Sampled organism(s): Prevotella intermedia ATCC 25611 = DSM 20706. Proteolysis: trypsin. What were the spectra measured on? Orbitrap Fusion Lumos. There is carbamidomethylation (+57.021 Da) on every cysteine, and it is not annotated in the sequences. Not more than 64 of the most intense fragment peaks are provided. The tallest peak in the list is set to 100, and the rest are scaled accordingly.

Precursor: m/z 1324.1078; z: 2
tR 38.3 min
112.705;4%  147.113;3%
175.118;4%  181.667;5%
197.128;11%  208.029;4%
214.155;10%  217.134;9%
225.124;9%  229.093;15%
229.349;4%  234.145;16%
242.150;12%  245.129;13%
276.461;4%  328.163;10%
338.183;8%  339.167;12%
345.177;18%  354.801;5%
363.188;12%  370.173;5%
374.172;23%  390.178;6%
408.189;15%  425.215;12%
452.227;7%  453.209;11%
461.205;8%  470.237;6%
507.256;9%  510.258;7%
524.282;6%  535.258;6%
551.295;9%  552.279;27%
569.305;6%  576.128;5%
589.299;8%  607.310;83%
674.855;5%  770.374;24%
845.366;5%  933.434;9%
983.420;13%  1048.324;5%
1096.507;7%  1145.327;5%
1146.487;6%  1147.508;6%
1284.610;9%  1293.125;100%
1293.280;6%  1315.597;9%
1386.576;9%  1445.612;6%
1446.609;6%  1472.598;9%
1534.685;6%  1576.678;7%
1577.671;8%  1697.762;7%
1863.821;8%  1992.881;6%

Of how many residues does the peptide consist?
Number of residues: 23.

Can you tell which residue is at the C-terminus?
Residue: lysine (K).

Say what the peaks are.
607.310: y5, 552.279: b5-NH3, 770.374: y6, 374.172: internal PFE, 345.177: y3-H2O, 234.145: y2, 229.093: internal NN, 245.129: internal PF, 242.150: b2, 363.188: y3, 339.167: b3-NH3, 453.209: b4-NH3, 214.155: a2, 328.163: internal NNV, 933.434: y7, 225.124: b2-NH3, 217.134: internal PF-CO, 1315.597: prec-NH3 2+, 551.295: b5-H2O, 589.299: y5-H2O, 1863.821: y15, 1577.671: y12 M+1, 338.183: b3-H2O, 461.205: internal PFES, 1096.507: y8, 1576.678: y12, 1697.762: b16-NH3, 452.227: b4-H2O, 510.258: y4, 470.237: b4, 1446.609: y11-NH3 M+1, 1445.612: y11-NH3, 1534.685: b15-NH3, 569.305: b5, 147.113: y1

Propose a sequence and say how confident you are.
{"QLNNVSGASSLNDNHYYYPFESK": "99%"}